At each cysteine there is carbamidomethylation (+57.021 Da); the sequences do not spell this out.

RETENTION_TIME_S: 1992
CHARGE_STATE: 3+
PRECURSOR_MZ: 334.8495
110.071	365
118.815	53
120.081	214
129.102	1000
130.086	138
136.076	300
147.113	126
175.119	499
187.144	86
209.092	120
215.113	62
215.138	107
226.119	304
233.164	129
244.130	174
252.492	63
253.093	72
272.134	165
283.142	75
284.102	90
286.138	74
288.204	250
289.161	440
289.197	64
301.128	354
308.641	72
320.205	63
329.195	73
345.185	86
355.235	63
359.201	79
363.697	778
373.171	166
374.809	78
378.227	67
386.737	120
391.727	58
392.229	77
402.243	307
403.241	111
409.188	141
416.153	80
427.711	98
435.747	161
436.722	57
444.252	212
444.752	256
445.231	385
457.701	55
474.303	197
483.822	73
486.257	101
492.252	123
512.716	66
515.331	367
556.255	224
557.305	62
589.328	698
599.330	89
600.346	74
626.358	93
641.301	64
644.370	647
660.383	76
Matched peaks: y1 = 175.119; y2 = 288.204; y4 = 474.303; y5 = 589.328; y6(2+) = 363.697; y7(2+) = 445.231; b5(2+) = 308.641; y7-NH3(2+) = 436.722; H immonium = 110.071; Y immonium = 136.076
Match: IYHDSVLR
Estimated probability: 0.99
PTMs: none; Formula: C45H71N13O13; Explained intensity: 30%; Cleavages seen: 7 of 7; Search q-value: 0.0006; Residues whose order the peaks leave open: none
Looks chimeric with: IDKELINR (3+), giving y2 = 289.161; y3 = 402.243; b4 = 486.257; y4 = 515.331; y5 = 644.370

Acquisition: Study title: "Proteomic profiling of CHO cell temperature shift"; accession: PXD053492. Taxon: Cricetulus griseus. Experimental condition: strain: CHO-K1 (monoclonal antibody producing); material: cells; medium: SFM-II; treatment: temperature shift to 31 °C. Protease: trypsin. Recorded with HCD fragmentation (instrument: Orbitrap Eclipse).